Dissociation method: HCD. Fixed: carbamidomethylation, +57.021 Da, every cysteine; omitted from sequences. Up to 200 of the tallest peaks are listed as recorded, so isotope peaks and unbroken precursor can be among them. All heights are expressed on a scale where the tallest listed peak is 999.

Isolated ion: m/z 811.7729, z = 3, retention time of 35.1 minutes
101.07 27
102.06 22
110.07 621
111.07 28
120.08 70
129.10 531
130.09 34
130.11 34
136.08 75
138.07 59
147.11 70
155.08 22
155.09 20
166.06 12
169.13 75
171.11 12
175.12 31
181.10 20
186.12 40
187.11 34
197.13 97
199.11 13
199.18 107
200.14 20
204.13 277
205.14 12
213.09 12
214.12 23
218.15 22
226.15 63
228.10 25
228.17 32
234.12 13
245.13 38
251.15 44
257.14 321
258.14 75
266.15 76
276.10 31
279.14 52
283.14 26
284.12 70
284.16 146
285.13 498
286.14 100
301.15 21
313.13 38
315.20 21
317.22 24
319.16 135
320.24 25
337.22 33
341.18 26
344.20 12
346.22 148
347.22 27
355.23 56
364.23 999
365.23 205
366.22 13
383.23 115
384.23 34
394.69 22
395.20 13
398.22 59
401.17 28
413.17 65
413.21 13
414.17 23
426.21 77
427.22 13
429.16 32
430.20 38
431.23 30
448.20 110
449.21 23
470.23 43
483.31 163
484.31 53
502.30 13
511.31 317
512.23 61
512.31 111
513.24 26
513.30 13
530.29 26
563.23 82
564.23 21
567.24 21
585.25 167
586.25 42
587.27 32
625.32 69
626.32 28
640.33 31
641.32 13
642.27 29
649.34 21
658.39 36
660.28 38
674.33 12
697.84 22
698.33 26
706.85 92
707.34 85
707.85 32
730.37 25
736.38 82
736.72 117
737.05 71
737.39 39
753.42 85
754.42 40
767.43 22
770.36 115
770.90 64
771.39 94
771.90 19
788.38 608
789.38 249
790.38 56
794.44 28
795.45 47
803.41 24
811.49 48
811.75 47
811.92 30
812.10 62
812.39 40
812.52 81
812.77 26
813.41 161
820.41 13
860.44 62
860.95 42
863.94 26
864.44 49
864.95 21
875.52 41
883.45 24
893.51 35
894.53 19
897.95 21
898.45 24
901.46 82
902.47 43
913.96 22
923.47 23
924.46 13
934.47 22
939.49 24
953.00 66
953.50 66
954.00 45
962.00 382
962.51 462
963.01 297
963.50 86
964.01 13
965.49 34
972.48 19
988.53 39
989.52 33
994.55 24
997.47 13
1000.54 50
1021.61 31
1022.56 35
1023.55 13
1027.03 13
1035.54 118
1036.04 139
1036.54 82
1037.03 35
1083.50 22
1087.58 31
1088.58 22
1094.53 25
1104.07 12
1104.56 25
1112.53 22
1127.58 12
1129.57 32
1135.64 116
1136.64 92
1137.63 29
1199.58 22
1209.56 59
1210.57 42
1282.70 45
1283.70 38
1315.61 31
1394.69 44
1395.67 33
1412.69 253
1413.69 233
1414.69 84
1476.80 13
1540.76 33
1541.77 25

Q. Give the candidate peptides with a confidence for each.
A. LIHFPVSVKPGEEVIPKDEN[Deamidated]GK [almost certain]

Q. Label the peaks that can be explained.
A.
b3	364.23
immonium H	110.07
y7	788.38
y1-H2O	129.10
internal-HF	285.13
y18++ 13C	962.51
y18++	962.00
internal-HF-CO	257.14
b4	511.31
y18++ 13C2	963.01
y2	204.13
y13	1412.69
y7 13C	789.38
y13 13C	1413.69
b3 13C	365.23
internal-PKDEN[Deamidated]	585.25
a4	483.31
b3-H2O	346.22
internal-PVS	284.16
y19++ 13C	1036.04
y3	319.16
y19++	1035.54
y20+++ 13C	736.72
internal-PVSV	383.23
y7-H2O	770.36
b4 13C	512.31
y4	448.20
a2	199.18
internal-HF 13C	286.14
internal-PV	197.13
y13++	706.85
y18++ 13C3	963.50
y13 13C2	1414.69
y5	563.23
y8	901.46
y19++ 13C2	1036.54
y20+++	736.38
internal-PVS-H2O	266.15
internal-HF-CO 13C	258.14
internal-PV-CO	169.13
y20+++ 13C2	737.05
immonium F	120.08
y1	147.11
internal-PGE	284.12
internal-PGEEVI	625.32
y18-H2O++ 13C	953.50
y18-H2O++	953.00
internal-PGEE	413.17
y14++	770.90
internal-KP	226.15
internal-PGEEV	512.23
internal-IHF	398.22
y7 13C2	790.38
a4 13C	484.31
y9	1000.54
y16++ 13C	864.44
y18-H2O++ 13C2	954.00
internal-IH	251.15
y13-H2O	1394.69
internal-PKDE	470.23
y8 13C	902.47
internal-PKDEN[Deamidated] 13C	586.25
b8-H2O	875.52
y2-H2O	186.12
y20+++ 13C3	737.39
internal-FP	245.13
y4-H2O	430.20
b8	893.51
y1-NH3	130.09
y2-NH3	187.11
y1-H2O 13C	130.11
internal-PVSV 13C	384.23
y14	1540.76
y13-NH3	1395.67
internal-VK	228.17
y10	1129.57
b9	1021.61
internal-FPVS	431.23
internal-PGEEVI 13C	626.32
immonium H 13C	111.07
b3-H2O 13C	347.22
internal-PGEEV 13C	513.24
internal-PKD	341.18
y13-NH3++	698.33
y16++	863.94
y14 13C	1541.77
y8-H2O	883.45
internal-PGEE 13C	414.17
y4 13C	449.21
immonium E	102.06
y10-NH3	1112.53
y13-H2O++	697.84
internal-PG	155.08
y7++	394.69
y16++ 13C2	864.95
y5 13C	564.23
y3-H2O	301.15
internal-SVK	315.20
y7++ 13C	395.20
b9-H2O++	502.30
y19-NH3++	1027.03
b4 13C2	513.30
y20++	1104.07
internal-FPV	344.20
y2 13C	205.14